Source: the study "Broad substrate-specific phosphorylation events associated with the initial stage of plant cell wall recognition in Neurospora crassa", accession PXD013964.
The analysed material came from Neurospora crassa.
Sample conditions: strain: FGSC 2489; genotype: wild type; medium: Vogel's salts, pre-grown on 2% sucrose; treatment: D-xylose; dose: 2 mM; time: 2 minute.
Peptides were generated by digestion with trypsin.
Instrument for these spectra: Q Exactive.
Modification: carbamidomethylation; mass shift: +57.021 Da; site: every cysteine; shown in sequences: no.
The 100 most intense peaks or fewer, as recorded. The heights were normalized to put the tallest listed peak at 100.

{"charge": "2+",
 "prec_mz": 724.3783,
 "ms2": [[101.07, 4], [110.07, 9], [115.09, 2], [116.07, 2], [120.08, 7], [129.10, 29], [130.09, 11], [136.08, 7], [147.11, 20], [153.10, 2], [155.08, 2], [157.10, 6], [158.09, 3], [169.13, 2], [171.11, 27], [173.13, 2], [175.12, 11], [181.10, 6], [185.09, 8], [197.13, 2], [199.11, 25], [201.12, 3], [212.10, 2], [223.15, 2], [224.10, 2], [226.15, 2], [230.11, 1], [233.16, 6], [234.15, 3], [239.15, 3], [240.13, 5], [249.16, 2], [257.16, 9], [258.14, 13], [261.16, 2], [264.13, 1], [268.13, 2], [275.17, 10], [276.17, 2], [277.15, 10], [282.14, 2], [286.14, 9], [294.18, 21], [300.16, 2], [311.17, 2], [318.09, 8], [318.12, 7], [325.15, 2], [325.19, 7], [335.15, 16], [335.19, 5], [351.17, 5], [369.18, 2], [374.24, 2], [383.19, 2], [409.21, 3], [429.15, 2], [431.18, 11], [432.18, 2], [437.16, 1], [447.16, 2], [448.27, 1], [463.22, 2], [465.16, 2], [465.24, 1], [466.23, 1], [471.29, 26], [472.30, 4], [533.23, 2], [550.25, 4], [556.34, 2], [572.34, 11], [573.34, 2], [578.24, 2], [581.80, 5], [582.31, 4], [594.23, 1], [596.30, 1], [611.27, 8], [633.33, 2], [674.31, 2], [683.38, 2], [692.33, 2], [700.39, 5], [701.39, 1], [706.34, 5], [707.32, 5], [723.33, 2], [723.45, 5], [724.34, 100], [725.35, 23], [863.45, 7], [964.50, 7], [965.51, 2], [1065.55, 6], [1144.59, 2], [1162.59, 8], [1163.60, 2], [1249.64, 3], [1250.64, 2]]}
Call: TPSPTTYQTPVQK
Confidence: almost certain, 99%
Mods: none
Formula: C64H102N16O22
Bond coverage: 11 of 12
Species: Neurospora crassa
Residues whose order the peaks leave open: T1-P2
Fragment matches: {"101.07": "Q immonium", "129.10": "y1-H2O", "130.09": "y1-NH3", "136.08": "Y immonium", "147.11": "y1", "157.10": "int(PS-CO)", "169.13": "int(PV-CO)", "171.11": "a2", "181.10": "b2-H2O", "185.09": "int(PS)", "197.13": "int(PV)", "199.11": "b2", "212.10": "int(QT-H2O)", "230.11": "int(QT)", "257.16": "y2-H2O", "258.14": "a3", "264.13": "int(PSP-H2O)", "268.13": "b3-H2O", "275.17": "y2", "282.14": "int(PSP)", "286.14": "b3", "300.16": "int(PTT)", "325.19": "int(PVQ)", "374.24": "y3", "383.19": "b4", "463.22": "int(PTTY)", "466.23": "b5-H2O", "471.29": "y4", "472.30": "y4 iso1", "572.34": "y5", "573.34": "y5 iso1", "581.80": "y10^2+", "582.31": "y10^2+ iso1", "683.38": "y6-NH3", "692.33": "int(PTTYQT)", "700.39": "y6", "863.45": "y7", "964.50": "y8", "965.51": "y8 iso1", "1065.55": "y9", "1144.59": "y10-H2O", "1162.59": "y10", "1163.60": "y10 iso1", "1249.64": "y11", "1250.64": "y11 iso1"}